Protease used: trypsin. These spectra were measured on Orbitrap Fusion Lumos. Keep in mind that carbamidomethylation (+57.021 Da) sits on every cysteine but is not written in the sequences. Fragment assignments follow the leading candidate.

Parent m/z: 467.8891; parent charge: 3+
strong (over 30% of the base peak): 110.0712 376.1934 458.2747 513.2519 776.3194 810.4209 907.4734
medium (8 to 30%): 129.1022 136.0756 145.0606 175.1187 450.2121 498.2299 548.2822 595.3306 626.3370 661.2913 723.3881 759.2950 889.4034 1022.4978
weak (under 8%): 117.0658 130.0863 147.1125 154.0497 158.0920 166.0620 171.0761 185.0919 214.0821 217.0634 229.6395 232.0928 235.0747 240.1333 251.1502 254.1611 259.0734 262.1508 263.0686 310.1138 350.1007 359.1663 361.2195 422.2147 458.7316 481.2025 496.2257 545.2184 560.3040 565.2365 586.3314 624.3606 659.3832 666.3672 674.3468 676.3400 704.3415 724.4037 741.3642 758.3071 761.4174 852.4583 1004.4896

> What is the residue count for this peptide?
11 residues.

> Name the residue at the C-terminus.
That is arginine (R).

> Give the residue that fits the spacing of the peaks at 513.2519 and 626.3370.
Between the peaks lies a gap of 113.0851, matching leucine or isoleucine (L/I), for which the residue mass is 113.0841.

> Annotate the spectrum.
513.25: y4, 776.32: b6, 110.07: H immonium, 376.19: y3, 498.23: b4, 626.34: y5, 175.12: y1, 889.40: b7, 136.08: Y immonium, 759.30: b6-NH3, 661.29: b5, 262.15: y2, 359.17: y3-NH3, 251.15: int(IH), 741.36: y6, 481.20: b4-NH3, 758.31: b6-H2O, 158.09: y1-NH3, 254.16: b2, 496.23: y4-NH3

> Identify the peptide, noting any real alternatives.
RPEDYDIHNSR (99%)

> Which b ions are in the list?
b2, b4, b5, b6 and b7.

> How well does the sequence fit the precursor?
We calculate m/z 467.8884, so the error is +1.6 ppm.